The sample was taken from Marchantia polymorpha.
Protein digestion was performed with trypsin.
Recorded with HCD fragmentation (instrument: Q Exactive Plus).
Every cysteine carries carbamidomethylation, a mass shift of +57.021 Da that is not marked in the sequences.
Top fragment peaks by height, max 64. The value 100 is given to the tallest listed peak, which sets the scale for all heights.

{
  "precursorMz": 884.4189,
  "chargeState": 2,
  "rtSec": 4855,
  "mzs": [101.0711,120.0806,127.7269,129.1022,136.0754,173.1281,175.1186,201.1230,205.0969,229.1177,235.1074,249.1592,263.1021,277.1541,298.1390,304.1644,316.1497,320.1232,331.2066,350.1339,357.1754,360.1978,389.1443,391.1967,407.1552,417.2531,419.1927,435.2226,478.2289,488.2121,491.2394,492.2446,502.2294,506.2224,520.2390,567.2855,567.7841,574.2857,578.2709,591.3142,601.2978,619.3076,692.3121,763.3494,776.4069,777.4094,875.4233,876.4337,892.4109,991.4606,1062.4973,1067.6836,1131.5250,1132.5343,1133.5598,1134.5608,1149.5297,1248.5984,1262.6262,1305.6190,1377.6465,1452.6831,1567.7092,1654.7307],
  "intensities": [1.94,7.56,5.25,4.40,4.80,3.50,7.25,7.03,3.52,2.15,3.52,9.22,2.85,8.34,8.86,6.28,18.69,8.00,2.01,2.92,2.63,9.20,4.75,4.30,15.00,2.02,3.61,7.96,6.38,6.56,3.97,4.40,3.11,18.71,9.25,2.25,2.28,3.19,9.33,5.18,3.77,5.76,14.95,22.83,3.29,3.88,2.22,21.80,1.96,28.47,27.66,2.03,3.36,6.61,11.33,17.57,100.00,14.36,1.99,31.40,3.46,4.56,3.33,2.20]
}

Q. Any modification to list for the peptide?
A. Nope.

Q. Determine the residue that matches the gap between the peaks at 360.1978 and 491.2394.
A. The two peaks differ by 131.0416; this matches methionine (M), residue mass 131.0405.

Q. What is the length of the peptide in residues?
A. Residue count: 17.

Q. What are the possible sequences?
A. {"ISDFGVSADLANSMGQR": 0.99}

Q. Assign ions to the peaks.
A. 101.0711 is immonium Q; 120.0806 is immonium F; 173.1281 is a2; 175.1186 is y1; 201.1230 is b2; 205.0969 is internal FG; 229.1177 is internal DL; 235.1074 is internal DF-CO; 263.1021 is internal DF; 298.1390 is b3-H2O; 304.1644 is internal FGV; 316.1497 is b3; 320.1232 is internal DFG; 350.1339 is internal SDF; 360.1978 is y3; 391.1967 is internal FGVS; 407.1552 is internal SDFG; 419.1927 is internal DFGV; 491.2394 is y4; 492.2446 is a5; 502.2294 is b5-H2O; 520.2390 is b5; 578.2709 is y5; 591.3142 is a6; 601.2978 is b6-H2O; 619.3076 is b6; 692.3121 is y6; 763.3494 is y7; 876.4337 is y8; 892.4109 is b9; 991.4606 is y9; 1062.4973 is y10; 1131.5250 is y11-H2O; 1149.5297 is y11; 1248.5984 is y12; 1305.6190 is y13; 1452.6831 is y14; 1567.7092 is y15

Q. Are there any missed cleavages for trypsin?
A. None present.

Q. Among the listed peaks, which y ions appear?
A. y1, y3, y4, y5, y6, y7, y8, y9, y10, y11, y12, y13, y14 and y15.